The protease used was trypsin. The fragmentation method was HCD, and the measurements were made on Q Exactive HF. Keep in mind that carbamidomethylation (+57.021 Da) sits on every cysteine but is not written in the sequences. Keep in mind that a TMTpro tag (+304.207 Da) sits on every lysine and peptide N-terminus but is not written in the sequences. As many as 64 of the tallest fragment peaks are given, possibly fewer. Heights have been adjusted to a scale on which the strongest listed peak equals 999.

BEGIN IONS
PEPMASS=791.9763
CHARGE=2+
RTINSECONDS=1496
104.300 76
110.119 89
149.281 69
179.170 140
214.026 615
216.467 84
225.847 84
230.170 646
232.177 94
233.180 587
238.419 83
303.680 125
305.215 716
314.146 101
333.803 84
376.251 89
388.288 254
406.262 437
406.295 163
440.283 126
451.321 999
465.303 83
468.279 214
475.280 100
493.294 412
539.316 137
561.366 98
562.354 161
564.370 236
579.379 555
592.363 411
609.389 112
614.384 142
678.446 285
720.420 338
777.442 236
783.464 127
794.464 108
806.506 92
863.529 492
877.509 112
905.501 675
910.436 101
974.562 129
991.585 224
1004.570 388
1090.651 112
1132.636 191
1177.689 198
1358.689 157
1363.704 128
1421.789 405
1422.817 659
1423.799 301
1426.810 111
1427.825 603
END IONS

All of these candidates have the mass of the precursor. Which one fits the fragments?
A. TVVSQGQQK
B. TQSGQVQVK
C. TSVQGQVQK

Best fit: C
How many b and y ions match? 6 for A, 6 for B and 16 for C.

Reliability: secure
Ions assigned: y(1) +K 451.321, y(2) +Q 579.379, y(3) +V 678.446, y(4) +Q 806.506, y(5) +G 863.529, y(6) +Q 991.585, y(7) +V 1090.651, y(8) +S 1177.689, b(1) +T 406.262, b(2) +S 493.294, b(3) +V 592.363, b(4) +Q 720.420, b(5) +G 777.442, b(6) +Q 905.501, b(7) +V 1004.570, b(8) +Q 1132.636, y(2)-H2O 561.366, y(2)-NH3 562.354, y(6)-NH3 974.562, b(2)-H2O 475.280, a(2) 465.303, a(3) 564.370, a(6) 877.509, precursor-NH3++ 783.464, internal QGQ 314.146, tag ion 305.215